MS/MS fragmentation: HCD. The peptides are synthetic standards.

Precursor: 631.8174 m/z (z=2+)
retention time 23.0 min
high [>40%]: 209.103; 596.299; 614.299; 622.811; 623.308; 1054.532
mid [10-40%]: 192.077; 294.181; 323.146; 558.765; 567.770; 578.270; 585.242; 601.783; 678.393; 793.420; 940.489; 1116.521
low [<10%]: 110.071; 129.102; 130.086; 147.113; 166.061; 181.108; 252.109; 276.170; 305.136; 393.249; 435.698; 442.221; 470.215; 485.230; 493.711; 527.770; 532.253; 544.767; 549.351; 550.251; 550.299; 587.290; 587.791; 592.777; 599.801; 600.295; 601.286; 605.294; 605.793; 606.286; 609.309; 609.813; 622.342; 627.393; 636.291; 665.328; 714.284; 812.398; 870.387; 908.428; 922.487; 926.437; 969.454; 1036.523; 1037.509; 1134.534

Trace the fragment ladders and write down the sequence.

Precursor: m/z 631.8174; charge: 2+; neutral mass: 1261.620 Da.

Take water plus a proton (19.018) as the start and read the y series from the C-terminus:
y1 147.113: +128.095 = K
y2 294.181: +147.068 = F
y3 393.249: +99.068 = V
y4 549.351: +156.102 = R
y5 678.393: +129.042 = E
y6 793.420: +115.027 = D
y7 940.489: +147.069 = F
y8 1054.532: +114.043 = N
Subtracting the last y ion from MH+: 208.10 = a gap that may be A + H (this step gives no order)

Reading the b ions from the N-terminus, with a proton (1.007) as the start:
b2 209.103: +208.096 = a gap that may be A + H (this step gives no order)
b3 323.146: +114.043 = N
b4 470.215: +147.069 = F
b5 585.242: +115.027 = D
b6 714.284: +129.042 = E
b7 870.387: +156.103 = R
b8 969.454: +99.067 = V
b9 1116.521: +147.067 = F
Last b -> MH+ - H2O (whole peptide): 128.10 = K

These steps get as far as <208.096>NFDERVFK, leaving the gaps open.

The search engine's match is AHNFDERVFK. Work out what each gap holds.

The gap of 208.096 is AH, calculated 208.096.
Its calculated mass is 1261.620 Da, and the precursor gives 1261.620.

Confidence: high, 99%
Annotation:
147.113	y1
294.181	y2
393.249	y3
549.351	y4
678.393	y5
793.420	y6
940.489	y7
1054.532	y8
527.770	y8++
596.299	y9++
209.103	b2
323.146	b3
470.215	b4
585.242	b5
714.284	b6
870.387	b7
435.698	b7++
969.454	b8
485.230	b8++
1116.521	b9
558.765	b9++
129.102	y1-H2O
130.086	y1-NH3
276.170	y2-H2O
922.487	y7-H2O
1036.523	y8-H2O
1037.509	y8-NH3
587.290	y9-H2O++
587.791	y9-NH3++
305.136	b3-H2O
550.251	b9-NH3++
181.108	a2
442.221	a4
622.811	parent-H2O++
623.308	parent-NH3++
252.109	internal-HN
110.071	H immonium